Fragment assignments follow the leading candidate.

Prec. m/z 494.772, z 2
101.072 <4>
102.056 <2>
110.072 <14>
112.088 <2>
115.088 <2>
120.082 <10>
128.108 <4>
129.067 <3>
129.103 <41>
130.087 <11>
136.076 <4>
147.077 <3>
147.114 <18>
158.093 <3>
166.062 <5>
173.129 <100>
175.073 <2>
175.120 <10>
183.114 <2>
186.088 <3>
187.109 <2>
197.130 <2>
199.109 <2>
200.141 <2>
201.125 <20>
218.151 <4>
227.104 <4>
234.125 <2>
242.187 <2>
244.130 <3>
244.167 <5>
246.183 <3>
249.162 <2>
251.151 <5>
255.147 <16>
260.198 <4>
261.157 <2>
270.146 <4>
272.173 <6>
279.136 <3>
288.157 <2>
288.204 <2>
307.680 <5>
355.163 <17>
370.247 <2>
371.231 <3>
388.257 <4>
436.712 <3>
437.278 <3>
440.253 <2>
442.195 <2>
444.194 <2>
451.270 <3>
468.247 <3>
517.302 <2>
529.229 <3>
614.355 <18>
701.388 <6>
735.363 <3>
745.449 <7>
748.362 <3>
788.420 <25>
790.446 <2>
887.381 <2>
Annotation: Q immonium (101.072), E immonium (102.056), y1-H2O (129.103), y1-NH3 (130.087), int(SS-CO) (147.077), y1 (147.114), a2 (173.129), int(SS) (175.073), b2-H2O (183.114), int(PE-CO) (199.109), b2 (201.125), int(PE) (227.104), y2-H2O (242.187), y2 (260.198), b3-H2O (270.146), b3 (288.157), y5 2+ (307.680), int(PEQ) (355.163), y3-H2O (370.247), y3-NH3 (371.231), y3 (388.257), int(SPEQ) (442.195), int(PEQI) (468.247), y4 (517.302), y5 (614.355), y6 (701.388), y7 (788.420)
ID: SLSSPEQIK
Assignment confidence: 0.99
PTMs: none
Chemical formula: C42H73N11O16
Theoretical neutral mass: 987.5237 Da
Explained intensity: 68%
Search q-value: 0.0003
Protein: Mrs7p (MRS7, A0A1D8PCG9)
Position in protein: 73-81
Precursor neutral mass: 987.529 Da
Stretches of unproven order: S1-L2

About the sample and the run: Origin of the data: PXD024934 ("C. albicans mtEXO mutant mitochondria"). The sample originates from Candida albicans. The sample: material: isolated mitochondria; extract: FASP trypsin digest. Digestion: trypsin. Spectra were recorded on LTQ Orbitrap Elite using HCD fragmentation.